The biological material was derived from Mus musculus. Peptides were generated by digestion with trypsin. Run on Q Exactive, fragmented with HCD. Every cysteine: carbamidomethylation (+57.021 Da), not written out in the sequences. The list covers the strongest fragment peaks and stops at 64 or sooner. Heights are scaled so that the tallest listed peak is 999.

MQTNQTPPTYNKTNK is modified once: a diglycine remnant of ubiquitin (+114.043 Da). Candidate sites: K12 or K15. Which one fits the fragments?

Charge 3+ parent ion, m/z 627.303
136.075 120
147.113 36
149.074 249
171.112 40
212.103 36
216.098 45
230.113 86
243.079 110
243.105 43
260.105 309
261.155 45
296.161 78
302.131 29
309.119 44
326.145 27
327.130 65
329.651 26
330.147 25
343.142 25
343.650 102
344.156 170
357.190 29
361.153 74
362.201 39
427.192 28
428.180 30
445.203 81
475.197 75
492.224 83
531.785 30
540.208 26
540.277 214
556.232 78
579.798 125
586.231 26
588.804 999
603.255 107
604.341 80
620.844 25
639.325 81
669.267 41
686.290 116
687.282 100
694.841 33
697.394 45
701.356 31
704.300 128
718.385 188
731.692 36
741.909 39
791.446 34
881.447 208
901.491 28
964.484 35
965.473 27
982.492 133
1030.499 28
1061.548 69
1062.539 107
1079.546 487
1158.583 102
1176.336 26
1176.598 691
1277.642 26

The modification must be on K12, not on K15, to fit y1 at 147.113 and y3 at 362.201. The peptide is MQTNQTPPTYNK(+114.04)TNK, with the modification on K12.

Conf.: very high
Assignments: 588.804 [y9^2] | 1176.598 [y9] | 1079.546 [y8] | 260.105 [b2] | 540.277 [y8^2] | 881.447 [y6] | 718.385 [y5] | 344.156 [QTN internal] | 982.492 [y7] | 704.300 [b6] | 579.798 [y9-H2O^2] | 136.075 [immonium Y] | 686.290 [b6-H2O] | 243.079 [b2-NH3] | 603.255 [b5] | 1158.583 [y9-H2O] | 687.282 [b6-NH3] | 230.113 [QT internal] | 445.203 [TNQT internal] | 639.325 [y10^2] | 604.341 [y4] | 296.161 [TPP internal] | 475.197 [b4] | 361.153 [b3] | 216.098 [TN internal] | 261.155 [y2] | 362.201 [y3] | 212.103 [QT-H2O internal] | 147.113 [y1] | 964.484 [y7-H2O] | 694.841 [y11-NH3^2] | 701.356 [y5-NH3] | 357.190 [NK(+114.04) internal] | 965.473 [y7-NH3] | 326.145 [QTN-H2O internal] | 1277.642 [y10] | 586.231 [b5-NH3] | 343.142 [b3-H2O]